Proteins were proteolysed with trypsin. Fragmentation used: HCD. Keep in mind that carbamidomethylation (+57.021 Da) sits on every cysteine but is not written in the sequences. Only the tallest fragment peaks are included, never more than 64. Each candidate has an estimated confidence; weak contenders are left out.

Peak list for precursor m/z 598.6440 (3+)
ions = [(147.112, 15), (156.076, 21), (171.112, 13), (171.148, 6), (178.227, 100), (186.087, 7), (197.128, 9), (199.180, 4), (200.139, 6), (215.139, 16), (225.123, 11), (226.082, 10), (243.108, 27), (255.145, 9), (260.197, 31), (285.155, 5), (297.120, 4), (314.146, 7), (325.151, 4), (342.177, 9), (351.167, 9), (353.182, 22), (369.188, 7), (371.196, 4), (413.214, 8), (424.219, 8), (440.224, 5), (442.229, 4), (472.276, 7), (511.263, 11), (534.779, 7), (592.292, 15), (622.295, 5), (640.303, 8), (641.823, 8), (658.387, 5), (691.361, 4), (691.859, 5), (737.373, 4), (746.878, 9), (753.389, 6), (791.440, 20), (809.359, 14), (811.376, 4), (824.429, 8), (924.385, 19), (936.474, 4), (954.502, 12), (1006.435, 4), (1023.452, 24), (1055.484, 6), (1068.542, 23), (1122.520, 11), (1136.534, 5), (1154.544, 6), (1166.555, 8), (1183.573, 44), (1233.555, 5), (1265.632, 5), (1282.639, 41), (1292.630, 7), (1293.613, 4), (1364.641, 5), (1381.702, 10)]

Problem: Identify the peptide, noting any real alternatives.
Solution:
1. VANQVVDNYYRPDLK, probability 99%

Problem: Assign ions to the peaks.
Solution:
147.112 → y(1)+
171.112 → b(2)+
260.197 → y(2)+
285.155 → b(3)+
314.146 → int. ANQ
342.177 → int. NQV
369.188 → int. RPD
413.214 → b(4)+
442.229 → int. QVVD
472.276 → y(4)+
534.779 → y(8)++
592.292 → y(9)++
641.823 → y(10)++
691.361 → y(11)++
691.859 → y(11)++ isotope
746.878 → y(12)-NH3++
791.440 → y(6)+
954.502 → y(7)+
1068.542 → y(8)+
1166.555 → b(10)+
1183.573 → y(9)+
1282.639 → y(10)+
1381.702 → y(11)+